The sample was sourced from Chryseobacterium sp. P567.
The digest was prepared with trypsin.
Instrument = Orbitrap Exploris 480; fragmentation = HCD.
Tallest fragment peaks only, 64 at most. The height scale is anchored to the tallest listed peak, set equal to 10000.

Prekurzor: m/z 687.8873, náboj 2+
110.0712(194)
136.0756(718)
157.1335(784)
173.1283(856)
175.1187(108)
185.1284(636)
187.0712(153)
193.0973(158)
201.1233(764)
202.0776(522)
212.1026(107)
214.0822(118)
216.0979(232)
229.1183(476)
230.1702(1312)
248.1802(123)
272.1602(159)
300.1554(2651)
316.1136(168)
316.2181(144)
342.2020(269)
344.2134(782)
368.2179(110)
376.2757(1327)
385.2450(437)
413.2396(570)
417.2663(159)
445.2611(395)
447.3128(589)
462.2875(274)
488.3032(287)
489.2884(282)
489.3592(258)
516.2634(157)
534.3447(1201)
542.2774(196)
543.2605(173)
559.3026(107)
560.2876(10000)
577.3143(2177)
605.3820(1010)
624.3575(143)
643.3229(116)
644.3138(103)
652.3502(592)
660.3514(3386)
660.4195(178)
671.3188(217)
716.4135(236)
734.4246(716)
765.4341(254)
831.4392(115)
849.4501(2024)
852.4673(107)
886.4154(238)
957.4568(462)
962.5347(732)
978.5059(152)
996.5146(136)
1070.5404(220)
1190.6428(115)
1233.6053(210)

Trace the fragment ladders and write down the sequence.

The precursor sits at m/z 687.8873 with charge 2+, so the neutral mass is 1373.760 Da.

y-ion ladder, read starting at the C-terminus, from H2O plus a proton (19.018):
y1 376.2757: +357.2579 = K(+229.16)
y2 447.3128: +71.0371 = A
y3 534.3447: +87.0319 = S
y4 605.3820: +71.0373 = A
y5 734.4246: +129.0426 = E
y6 849.4501: +115.0255 = D
y7 962.5347: +113.0846 = L/I
y9 1190.6428: +228.1081 = a mass that would fit D + L/I, or E + V, or M + P
Subtract the last y ion from the whole peptide (MH+): 184.12 = a mass that would fit A + L/I

Reading the b ions from the N-terminus, with a proton (1.007) as the start:
b2 185.1284: +184.1211 = a mass that would fit A + L/I
b3 300.1554: +115.0270 = D
b4 413.2396: +113.0842 = L/I

From these steps alone: [184.1211]DLLDEASAK(+229.16). L is written for L/I.

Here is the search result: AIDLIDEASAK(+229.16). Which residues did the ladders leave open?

The gap of 184.1211 is AI, calculated 184.121.
The peptide's calculated mass is 1373.761 Da.

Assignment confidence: very strong, 99%
Labelled peaks: [(300.1554, "b3"), (849.4501, "y6"), (376.2757, "y1"), (230.1702, "tag ion"), (534.3447, "y3"), (605.3820, "y4"), (157.1335, "a2"), (962.5347, "y7"), (734.4246, "y5"), (185.1284, "b2"), (447.3128, "y2"), (413.2396, "b4"), (385.2450, "a4"), (342.2020, "IDL internal"), (716.4135, "y5-H2O"), (316.1136, "DEA internal"), (272.1602, "a3"), (831.4392, "y6-H2O"), (1190.6428, "y9")]